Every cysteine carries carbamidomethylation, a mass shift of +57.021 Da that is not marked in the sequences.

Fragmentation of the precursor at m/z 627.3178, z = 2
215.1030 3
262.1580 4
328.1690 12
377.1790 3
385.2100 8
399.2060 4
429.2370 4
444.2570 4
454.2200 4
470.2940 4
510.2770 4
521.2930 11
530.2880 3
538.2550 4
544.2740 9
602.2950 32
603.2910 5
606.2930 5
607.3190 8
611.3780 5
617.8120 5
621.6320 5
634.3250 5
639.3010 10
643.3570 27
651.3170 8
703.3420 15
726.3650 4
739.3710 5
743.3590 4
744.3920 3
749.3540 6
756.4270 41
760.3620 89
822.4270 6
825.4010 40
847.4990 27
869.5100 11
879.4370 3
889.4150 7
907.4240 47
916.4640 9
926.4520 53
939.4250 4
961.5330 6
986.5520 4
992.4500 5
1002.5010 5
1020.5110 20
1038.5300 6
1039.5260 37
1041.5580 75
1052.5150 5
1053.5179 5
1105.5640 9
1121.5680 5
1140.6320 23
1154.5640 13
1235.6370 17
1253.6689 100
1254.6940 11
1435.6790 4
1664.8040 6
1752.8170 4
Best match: VDITSVEAYEK (confidence 99%)
Monoisotopic mass: 1252.6187 Da | Precursor error: +1.9 ppm | Matched intensity: 18% | Bonds covered: 5 of 10 | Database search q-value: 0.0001 | Order not fixed by the main ion series: S5-V6, E7-K11
Fragment ions: 639.3010 is y5 | 825.4010 is y7 | 926.4520 is y8 | 1039.5260 is y9 | 1154.5640 is y10 | 215.1030 is b2 | 429.2370 is b4 | 726.3650 is b7-H2O
Another precursor seems to contribute: MTLFGTPQDSR, charge 2, m/z 626.80; its peaks: 377.1790 is y3 | 602.2950 is y5 | 651.3170 is b6 | 703.3420 is y6 | 760.3620 is y7 | 1020.5110 is y9 | 1121.5680 is y10

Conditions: Source species: Phytophthora nicotianae. The study asks which membrane proteins of Phytophthora parasitica zoospores could mediate environmental sensing, and whether they are polarized between flagella and cell body. Flagella and cell bodies were separated by vortexing, enriched for membrane proteins, gel-fractionated into bands and analysed by label-free LC-MS/MS in four biological replicates per fraction. Sample details: material: zoospore flagella membrane fraction; time: zoospore stage; medium: V8 liquid medium, then 2% water agar for 7 days, zoospores released in water; extract: membrane-enriched (Mem-PER), SDS-PAGE gel band in-gel tryptic digest. Proteolysis was carried out with trypsin. Source instrument: timsTOF Pro.